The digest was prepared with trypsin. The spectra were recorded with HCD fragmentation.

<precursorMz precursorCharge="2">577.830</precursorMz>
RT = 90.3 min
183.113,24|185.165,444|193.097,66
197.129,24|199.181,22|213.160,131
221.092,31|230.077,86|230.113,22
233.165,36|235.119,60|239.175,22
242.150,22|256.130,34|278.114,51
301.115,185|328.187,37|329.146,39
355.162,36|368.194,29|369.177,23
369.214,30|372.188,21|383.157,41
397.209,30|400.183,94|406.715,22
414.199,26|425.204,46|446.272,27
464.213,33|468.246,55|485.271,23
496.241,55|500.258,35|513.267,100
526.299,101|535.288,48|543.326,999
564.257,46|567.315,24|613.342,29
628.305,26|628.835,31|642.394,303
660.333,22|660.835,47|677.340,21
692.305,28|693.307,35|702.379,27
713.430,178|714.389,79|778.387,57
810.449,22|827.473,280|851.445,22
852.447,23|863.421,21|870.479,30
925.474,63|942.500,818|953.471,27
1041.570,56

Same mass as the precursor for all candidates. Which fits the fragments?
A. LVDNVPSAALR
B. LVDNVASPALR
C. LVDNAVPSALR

LVDNAVPSALR, listed as C. Match counts for b and y ions: 6 for A, 7 for B and 10 for C.

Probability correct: 99%
Explained peaks:
446.272,y4+
543.326,y5+
642.394,y6+
713.430,y7+
827.473,y8+
942.500,y9+
1041.570,y10+
213.160,b2+
328.187,b3+
513.267,b5+
526.299,y5-NH3+
810.449,y8-NH3+
925.474,y9-NH3+
425.204,b4-NH3+
496.241,b5-NH3+
185.165,a2+
485.271,a5+
197.129,int(VP)
230.077,int(DN)
256.130,int(PSA)
301.115,int(DNA)
329.146,int(VDN)
369.214,int(PSAL)
400.183,int(VDNA)